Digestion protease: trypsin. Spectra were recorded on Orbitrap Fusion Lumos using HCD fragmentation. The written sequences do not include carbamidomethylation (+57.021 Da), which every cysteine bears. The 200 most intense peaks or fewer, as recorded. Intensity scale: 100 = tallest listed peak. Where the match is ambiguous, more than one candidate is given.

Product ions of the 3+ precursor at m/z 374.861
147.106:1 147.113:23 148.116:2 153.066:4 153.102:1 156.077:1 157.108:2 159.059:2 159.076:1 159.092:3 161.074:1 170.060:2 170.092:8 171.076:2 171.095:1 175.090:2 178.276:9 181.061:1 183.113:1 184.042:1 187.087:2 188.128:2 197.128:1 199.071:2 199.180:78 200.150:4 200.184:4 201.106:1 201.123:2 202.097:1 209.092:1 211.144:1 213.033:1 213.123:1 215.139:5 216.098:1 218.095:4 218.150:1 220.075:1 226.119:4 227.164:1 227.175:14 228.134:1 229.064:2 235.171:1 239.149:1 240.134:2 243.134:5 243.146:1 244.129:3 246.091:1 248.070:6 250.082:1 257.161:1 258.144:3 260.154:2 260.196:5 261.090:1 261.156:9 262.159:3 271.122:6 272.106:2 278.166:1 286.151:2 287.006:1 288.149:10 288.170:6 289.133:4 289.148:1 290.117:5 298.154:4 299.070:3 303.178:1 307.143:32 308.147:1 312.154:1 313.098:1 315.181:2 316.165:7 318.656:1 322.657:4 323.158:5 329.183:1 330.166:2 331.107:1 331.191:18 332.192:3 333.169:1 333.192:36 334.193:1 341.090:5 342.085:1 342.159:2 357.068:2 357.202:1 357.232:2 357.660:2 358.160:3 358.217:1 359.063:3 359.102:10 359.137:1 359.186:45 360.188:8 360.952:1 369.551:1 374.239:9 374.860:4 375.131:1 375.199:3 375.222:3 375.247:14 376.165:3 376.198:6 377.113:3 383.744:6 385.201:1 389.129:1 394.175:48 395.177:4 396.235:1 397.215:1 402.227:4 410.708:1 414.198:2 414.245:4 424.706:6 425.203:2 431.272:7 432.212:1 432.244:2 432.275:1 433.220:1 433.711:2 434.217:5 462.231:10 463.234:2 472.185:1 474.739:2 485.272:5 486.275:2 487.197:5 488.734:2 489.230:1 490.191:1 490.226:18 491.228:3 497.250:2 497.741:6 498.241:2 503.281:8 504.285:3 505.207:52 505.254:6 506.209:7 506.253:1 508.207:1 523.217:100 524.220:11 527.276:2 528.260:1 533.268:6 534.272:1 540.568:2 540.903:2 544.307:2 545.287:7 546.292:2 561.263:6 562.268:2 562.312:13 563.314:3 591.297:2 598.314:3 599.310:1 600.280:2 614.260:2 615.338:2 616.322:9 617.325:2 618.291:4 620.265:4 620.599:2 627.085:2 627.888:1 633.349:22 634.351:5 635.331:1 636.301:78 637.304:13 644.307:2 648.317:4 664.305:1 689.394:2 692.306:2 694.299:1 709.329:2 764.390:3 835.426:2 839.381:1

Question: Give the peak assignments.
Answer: b3 at 359.19, y1 at 147.11, y5 at 633.35, b4 at 490.23, a3 at 331.19, y4 at 562.31, b2 at 288.15, a4 at 462.23, y5-NH3 at 616.32, b3 isotope at 360.19, y3 at 431.27, y4-NH3 at 545.29, b5 at 561.26, a5 at 533.27, b2-NH3 at 271.12, b7 2+ at 424.71, y5 isotope at 634.35, y3-NH3 at 414.25, p 3+ at 374.86, y4 isotope at 563.31, b4 isotope at 491.23, y2-NH3 at 258.14, a3 isotope at 332.19, y6 at 764.39, a2 at 260.15, y5-NH3 isotope at 617.33, b3-NH3 at 342.16, b8 2+ at 488.73, b7 2+ isotope at 425.20, y1 isotope at 148.12, y4-NH3 isotope at 546.29, a4 isotope at 463.23, y7 at 835.43, b5 isotope at 562.27, b6 at 692.31, y2-H2O at 257.16, y3 isotope at 432.28, a6 at 664.31, a5 isotope at 534.27

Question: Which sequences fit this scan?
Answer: RMAMAMRQK (prob. 0.99)

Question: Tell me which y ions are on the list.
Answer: y1, y3, y4, y5, y6 and y7.

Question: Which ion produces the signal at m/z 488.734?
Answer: The annotation at m/z 488.734 is b8 2+, which stands for the first 8 residues (RMAMAMRQ), charge 2+.

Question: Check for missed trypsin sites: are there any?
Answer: Cleavage was missed after R1 and R7, for a total of 2.

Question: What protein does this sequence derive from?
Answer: E3 ubiquitin-protein ligase UBR4 (UBR4, Q5T4S7, Homo sapiens), residues 4794 to 4802; the same sequence is also encoded elsewhere (other genes: 1).